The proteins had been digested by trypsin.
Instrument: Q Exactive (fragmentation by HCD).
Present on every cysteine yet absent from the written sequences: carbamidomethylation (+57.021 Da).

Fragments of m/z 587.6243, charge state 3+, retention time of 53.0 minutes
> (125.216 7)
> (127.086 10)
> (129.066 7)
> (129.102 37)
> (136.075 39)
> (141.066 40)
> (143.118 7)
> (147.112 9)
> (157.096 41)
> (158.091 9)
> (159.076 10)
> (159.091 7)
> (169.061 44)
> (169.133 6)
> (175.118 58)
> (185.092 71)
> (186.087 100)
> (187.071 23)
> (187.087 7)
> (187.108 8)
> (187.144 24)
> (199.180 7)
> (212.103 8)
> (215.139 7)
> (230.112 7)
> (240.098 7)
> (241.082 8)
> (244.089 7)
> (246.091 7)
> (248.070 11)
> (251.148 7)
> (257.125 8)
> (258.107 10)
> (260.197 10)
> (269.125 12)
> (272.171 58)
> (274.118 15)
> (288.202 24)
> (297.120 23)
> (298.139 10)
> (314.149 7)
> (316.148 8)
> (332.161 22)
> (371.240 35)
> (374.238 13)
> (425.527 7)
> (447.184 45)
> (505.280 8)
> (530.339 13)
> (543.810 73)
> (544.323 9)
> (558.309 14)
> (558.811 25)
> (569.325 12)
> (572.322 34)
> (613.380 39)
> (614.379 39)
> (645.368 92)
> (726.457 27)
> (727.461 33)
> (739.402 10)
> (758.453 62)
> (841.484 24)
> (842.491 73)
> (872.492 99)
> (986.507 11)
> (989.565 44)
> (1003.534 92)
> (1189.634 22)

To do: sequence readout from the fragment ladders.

Since the precursor at m/z 587.6243 has charge 3+, its neutral mass is 1759.851 Da.

y series, C-terminal end first, starting from the mass of water plus a proton (19.018):
y1 175.118: +156.100 = R
y2 288.202: +113.084 = L/I
y(n) 530.339: +242.137 = a gap that fits E + L/I, or K + N (order open)
y(n) 645.368: +115.029 = D
y(n) 758.453: +113.085 = L/I
y(n) 872.492: +114.039 = N
y(n) 1003.534: +131.042 = M
y(n) 1189.634: +186.100 = a gap that fits S + V (order open)
From the last y ion to the whole peptide (MH+): 571.22 = an unread stretch

Here is the b series, read from the N-terminus and starting from a proton (1.007):
b2 186.087: +185.080 = a gap that fits A + N, or G + Q (order open)
b3 257.125: +71.038 = A
b4 314.149: +57.024 = G

Across the two ladders, b 314.149 to the complement of y 1189.634: 258.08 = a gap consistent with E + E

These steps get as far as [185.080 Da]AG[258.08 Da][186.100 Da]MNLD[242.137 Da]LR, leaving the gaps open. L stands for leucine or isoleucine, which have the same mass.

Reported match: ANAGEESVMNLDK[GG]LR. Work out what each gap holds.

185.080: AN, 185.080 by calculation
258.08: EE, 258.085 by calculation
186.100: SV, 186.100 by calculation
242.137: K[GG], 242.138 by calculation
Whole peptide: calculated 1759.852 Da, measured 1759.851.

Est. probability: 99%
Identified fragments: b2+ (186.087), y6+ (872.492), y7+ (1003.534), y4+ (645.368), y5+ (758.453), y1+ (175.118), b2-NH3+ (169.061), y2+ (288.202), b4-NH3+ (297.120), y9+ (1189.634), y3+ (530.339), y7-NH3+ (986.507), int ESV-H2O (298.139), int AGE (258.107), a2+ (158.091), int ESV (316.148), b3+ (257.125), b3-NH3+ (240.098), b4+ (314.149)